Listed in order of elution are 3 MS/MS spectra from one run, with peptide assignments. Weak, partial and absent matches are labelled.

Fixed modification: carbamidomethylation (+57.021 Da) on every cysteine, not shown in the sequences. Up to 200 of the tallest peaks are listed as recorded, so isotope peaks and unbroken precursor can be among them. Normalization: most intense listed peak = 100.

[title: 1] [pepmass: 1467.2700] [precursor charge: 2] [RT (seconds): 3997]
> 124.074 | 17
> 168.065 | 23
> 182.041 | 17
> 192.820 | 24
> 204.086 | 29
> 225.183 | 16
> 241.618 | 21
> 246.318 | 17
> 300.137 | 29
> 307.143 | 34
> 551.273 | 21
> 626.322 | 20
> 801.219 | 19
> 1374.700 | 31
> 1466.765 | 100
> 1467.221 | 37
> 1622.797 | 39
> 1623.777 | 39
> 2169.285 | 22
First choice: IAPAMAAGNTVIAKPSELTSVTAWMLCK at M+2 (0.45) or IAPAMAAGN(deam)TVIAKPSELTSVTAWMLCK at M+1 (0.15)
Either deamidation, or the instrument picked a heavier isotope.
Measured neutral mass: 2932.525 Da (M+2 peak)
Identified fragments (first sequence):
mz,ion
300.137,int(PAM)
307.143,y2
551.273,y4
626.322,b7
1622.797,y14

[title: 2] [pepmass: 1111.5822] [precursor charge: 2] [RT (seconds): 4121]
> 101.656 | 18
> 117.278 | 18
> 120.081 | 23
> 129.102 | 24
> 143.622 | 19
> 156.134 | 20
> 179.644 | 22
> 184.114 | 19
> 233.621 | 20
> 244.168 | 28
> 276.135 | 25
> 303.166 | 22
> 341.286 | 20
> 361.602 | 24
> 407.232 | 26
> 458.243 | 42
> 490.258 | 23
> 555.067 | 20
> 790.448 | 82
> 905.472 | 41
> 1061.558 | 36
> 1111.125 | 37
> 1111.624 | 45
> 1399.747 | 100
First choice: SIAGFFAEPIQGVN(deam)GVVQYPK (0.90)
Taxon: Homo sapiens
Measured neutral mass: 2221.150 Da
Identified fragments:
mz,ion
120.081,imm F
129.102,y1-H2O
244.168,y2
276.135,int(AGF)
407.232,y3
458.243,b5-H2O
790.448,y7
905.472,y8
1061.558,y10
1399.747,y13

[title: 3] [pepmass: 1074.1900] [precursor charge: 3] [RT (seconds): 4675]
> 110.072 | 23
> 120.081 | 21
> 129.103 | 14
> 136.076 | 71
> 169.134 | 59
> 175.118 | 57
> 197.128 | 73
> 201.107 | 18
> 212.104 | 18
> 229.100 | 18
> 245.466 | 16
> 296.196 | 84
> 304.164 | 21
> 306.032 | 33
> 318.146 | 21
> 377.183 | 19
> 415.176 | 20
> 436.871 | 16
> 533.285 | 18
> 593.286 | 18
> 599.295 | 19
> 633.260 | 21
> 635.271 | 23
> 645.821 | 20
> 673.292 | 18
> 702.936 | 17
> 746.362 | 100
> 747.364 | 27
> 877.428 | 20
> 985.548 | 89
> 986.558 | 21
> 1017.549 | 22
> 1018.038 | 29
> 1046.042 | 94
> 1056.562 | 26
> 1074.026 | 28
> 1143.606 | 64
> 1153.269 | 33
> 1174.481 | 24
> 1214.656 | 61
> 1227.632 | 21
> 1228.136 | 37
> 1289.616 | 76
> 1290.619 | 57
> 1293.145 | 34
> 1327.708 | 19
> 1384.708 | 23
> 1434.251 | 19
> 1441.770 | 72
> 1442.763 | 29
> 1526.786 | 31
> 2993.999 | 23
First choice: YGPMWMSYLGPQMHVNLASAPLLEQVMR at M+1 (0.90)
Taxon: Homo sapiens
Measured neutral mass: 3219.548 Da (M+1 peak)
Identified fragments:
mz,ion
110.072,imm H
136.076,imm Y
175.118,y1
229.100,int(PM)
318.146,b3
415.176,int(PMW)
533.285,y4
593.286,int(PQMHV)
635.271,b5
985.548,y8
986.558,y8 isotope
1017.549,y18++
1046.042,y19++
1143.606,y10
1214.656,y11
1227.632,y22++
1228.136,y22++ isotope
1293.145,y23++
1441.770,y13
1442.763,y13 isotope

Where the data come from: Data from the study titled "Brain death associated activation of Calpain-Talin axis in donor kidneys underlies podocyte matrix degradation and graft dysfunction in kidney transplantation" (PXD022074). This sample is of Homo sapiens origin. Sample details: run type: fraction series; material: kidney cortex biopsy, pooled; fraction: gel slice 13. Proteins were subjected to digestion with trypsin. Analysis was carried out on Q Exactive HF.